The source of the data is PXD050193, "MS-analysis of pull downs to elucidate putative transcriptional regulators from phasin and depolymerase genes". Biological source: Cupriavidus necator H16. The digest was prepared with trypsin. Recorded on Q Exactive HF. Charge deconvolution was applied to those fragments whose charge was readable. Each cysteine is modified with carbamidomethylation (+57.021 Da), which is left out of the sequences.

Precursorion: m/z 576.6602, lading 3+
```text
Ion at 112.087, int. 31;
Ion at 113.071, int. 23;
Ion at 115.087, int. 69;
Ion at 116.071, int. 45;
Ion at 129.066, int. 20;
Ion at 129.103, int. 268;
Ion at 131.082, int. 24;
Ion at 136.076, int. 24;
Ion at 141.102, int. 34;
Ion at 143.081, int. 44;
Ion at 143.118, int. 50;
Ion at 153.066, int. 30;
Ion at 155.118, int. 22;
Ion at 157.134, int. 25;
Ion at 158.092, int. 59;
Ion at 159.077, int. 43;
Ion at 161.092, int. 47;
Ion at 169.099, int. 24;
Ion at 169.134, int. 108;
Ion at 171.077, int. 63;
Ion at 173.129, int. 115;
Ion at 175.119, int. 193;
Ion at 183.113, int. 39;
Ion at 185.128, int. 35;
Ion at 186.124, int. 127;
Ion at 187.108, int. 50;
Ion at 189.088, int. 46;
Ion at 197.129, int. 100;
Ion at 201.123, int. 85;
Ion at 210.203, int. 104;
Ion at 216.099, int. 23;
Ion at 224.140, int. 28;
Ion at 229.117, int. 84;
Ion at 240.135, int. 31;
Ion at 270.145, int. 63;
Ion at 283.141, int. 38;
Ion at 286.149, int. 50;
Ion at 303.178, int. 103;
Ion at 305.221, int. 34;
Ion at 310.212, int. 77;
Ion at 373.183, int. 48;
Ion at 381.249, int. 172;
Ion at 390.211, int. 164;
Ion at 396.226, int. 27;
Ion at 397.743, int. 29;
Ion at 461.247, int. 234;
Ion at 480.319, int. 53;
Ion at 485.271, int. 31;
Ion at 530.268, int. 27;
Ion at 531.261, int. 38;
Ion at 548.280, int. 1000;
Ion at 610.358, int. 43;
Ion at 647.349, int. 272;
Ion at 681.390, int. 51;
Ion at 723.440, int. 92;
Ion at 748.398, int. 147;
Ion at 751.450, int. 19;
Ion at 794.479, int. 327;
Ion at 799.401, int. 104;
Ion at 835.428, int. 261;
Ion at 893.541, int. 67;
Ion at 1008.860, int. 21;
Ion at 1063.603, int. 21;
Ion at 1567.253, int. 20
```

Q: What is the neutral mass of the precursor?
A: 1726.959 Da, obtained as 3 × (m/z − 1.00728).

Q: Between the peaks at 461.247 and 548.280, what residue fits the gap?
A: gap=87.033; residue=serine (S); residue mass=87.032

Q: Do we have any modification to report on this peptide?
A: Modifications to report: none.

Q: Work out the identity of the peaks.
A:
548.28 y6
794.48 b8
647.35 y7
835.43 y9
461.25 y5
175.12 y1
381.25 internal PVLA
390.21 y4
748.40 y8
186.12 internal GK
169.13 internal PV-CO
303.18 y3
197.13 internal PV
723.44 b7
201.12 a2
229.12 b2
310.21 internal PVL
893.54 b9
171.08 internal ST-H2O
158.09 y1-NH3
480.32 internal PVLAV
286.15 y3-NH3
187.11 internal VS
373.18 y4-NH3
161.09 internal ST-CO
189.09 internal ST
159.08 internal SA
610.36 b6
185.13 internal LA
112.09 imm. R-NH3
397.74 b8++
530.27 y6-H2O
396.23 b4-H2O
157.13 internal LA-CO
131.08 internal SA-CO
169.10 internal VS-H2O
216.10 internal ASG
129.07 internal GA

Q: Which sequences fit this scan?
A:
  IDGKPVLAVSTVSASGAR - 99%

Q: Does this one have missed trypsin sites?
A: Missed sites: 0.

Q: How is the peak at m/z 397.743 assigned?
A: m/z 397.743 is labelled b8++, which refers to the first 8 residues (IDGKPVLA), charge 2+.

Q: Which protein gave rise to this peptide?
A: Membrane-bound lysozyme inhibitor of C-type lysozyme (mliC, Q0K8S4), residues 71 to 88.